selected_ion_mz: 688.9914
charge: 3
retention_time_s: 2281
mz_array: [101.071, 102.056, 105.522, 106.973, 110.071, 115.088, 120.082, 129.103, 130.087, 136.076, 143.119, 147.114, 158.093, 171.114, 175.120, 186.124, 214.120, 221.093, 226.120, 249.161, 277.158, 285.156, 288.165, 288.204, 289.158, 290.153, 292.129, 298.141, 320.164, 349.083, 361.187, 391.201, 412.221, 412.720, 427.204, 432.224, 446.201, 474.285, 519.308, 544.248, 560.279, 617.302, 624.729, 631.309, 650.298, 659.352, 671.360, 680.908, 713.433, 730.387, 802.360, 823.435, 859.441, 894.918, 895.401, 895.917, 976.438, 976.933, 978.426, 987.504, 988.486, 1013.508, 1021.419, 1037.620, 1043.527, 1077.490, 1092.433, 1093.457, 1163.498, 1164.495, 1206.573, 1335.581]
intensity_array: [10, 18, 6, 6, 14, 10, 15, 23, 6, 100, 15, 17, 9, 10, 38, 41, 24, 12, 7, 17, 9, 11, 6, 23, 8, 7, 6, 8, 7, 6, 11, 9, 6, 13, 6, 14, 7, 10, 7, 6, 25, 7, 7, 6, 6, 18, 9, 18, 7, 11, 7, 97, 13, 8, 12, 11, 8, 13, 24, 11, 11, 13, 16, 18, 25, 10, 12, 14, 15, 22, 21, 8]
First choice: IYEGREDDVEEAVQAADR (99%)
PTMs: none | Formula: C85H133N25O35 | Calculated monoisotopic mass: 2063.9396 Da | Protein: Potassium-activated aldehyde dehydrogenase, mitochondrial (ALD4, P46367) | Position in protein: 76-93 | Precursor neutral mass: 2063.952 Da | Termini: one end was not made by the enzyme
Peak assignments: 101.071 immonium Q, 102.056 immonium E, 136.076 immonium Y, 158.093 y1-NH3, 175.120 y1, 249.161 a2, 277.158 b2, 290.153 y2, 361.187 y3, 432.224 y4, 560.279 y5, 650.298 y12-H2O(2+), 659.352 y6, 730.387 y7, 859.441 y8, 894.918 y16(2+), 976.438 y17(2+), 976.933 y17(2+) isotope, 978.426 b8, 988.486 y9, 1077.490 b9, 1335.581 b11

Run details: Source organism: Saccharomyces cerevisiae. Sample details: material: mitochondria; genotype: wild type; method: Orbitrap Exploris 480, DDA positive mode. Protease used: trypsin. MS/MS fragmentation: HCD.